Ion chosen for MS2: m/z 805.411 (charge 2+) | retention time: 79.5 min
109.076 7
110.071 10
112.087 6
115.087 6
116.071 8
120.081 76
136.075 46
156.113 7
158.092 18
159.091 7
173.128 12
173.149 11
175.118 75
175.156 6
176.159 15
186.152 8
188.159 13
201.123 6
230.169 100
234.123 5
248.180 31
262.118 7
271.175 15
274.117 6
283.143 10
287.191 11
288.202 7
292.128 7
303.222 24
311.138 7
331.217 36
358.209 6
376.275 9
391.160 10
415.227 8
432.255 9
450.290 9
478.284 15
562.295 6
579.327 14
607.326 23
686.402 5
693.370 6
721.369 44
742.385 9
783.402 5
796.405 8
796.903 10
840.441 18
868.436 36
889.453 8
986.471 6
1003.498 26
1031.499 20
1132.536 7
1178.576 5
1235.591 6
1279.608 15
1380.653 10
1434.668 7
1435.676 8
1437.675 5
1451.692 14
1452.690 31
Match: (+229.16)-TFENFYFGSLR
Estimated confidence: secure, 99%
Modified residues: a TMT 6/10/11-plex tag on the N-terminus | Theoretical neutral mass: 1608.8139 Da | Intensity explained: 77% | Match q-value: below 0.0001 | Organism: Mus musculus | Order taken from the database: none
Fragment annotation: {"112.087": "imm R-NH3", "120.081": "imm F", "136.075": "imm Y", "158.092": "y1-NH3", "173.128": "internal SL-CO", "175.118": "y1", "201.123": "internal SL", "230.169": "whole tag", "234.123": "internal NF-CO", "262.118": "internal NF", "271.175": "y2-NH3", "274.117": "internal FGS-H2O", "283.143": "internal FY-CO", "288.202": "y2", "292.128": "internal FGS", "303.222": "a1", "311.138": "internal FY", "331.217": "b1", "358.209": "y3-NH3", "391.160": "internal FEN", "415.227": "y4-NH3", "432.255": "y4", "450.290": "a2", "478.284": "b2", "562.295": "y5-NH3", "579.327": "y5", "607.326": "b3", "693.370": "a4", "721.369": "b4", "742.385": "y6", "796.405": "prec-H2O++", "796.903": "prec-NH3++", "840.441": "a5", "868.436": "b5", "889.453": "y7", "986.471": "y8-NH3", "1003.498": "y8", "1031.499": "b6", "1132.536": "y9", "1178.576": "b7", "1235.591": "b8", "1279.608": "y10"}

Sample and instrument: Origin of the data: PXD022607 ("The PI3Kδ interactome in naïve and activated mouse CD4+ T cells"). Sample origin: Mus musculus. Recorded for this sample: material: CD4+ T cell blasts; extract: streptavidin affinity purification; mixed: p110δ-AviTag vs control pull-down, unstimulated vs TCR-stimulated. The protease used was trypsin. Instrument: Q Exactive Plus; fragmentation: HCD.